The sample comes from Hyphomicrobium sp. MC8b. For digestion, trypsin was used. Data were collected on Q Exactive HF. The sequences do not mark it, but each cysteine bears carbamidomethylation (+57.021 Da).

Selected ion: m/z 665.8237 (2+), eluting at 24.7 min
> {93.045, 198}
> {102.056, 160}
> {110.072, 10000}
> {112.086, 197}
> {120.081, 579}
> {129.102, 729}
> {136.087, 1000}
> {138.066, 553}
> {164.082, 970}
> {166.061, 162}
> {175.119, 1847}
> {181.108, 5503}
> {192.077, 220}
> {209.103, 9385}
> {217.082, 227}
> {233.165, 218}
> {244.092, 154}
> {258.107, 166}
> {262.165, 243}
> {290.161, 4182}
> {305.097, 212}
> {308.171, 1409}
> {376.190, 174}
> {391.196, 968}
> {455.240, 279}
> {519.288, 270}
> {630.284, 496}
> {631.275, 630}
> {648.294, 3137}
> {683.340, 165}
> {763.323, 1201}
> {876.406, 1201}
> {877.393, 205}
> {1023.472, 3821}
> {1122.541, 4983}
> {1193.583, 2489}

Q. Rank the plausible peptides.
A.
1. HAVFIDQETDR (almost certain)

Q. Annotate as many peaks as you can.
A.
175.119 y1+
391.196 y3+
648.294 y5+
763.323 y6+
876.406 y7+
1023.472 y8+
1122.541 y9+
1193.583 y10+
209.103 b2+
308.171 b3+
455.240 b4+
630.284 y5-H2O+
290.161 b3-H2O+
181.108 a2+
217.082 int. TD
244.092 int. DQ
258.107 int. QE
102.056 Imm-E
110.072 Imm-H
112.086 Imm-R-NH3
120.081 Imm-F

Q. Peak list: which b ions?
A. b2, b3 and b4.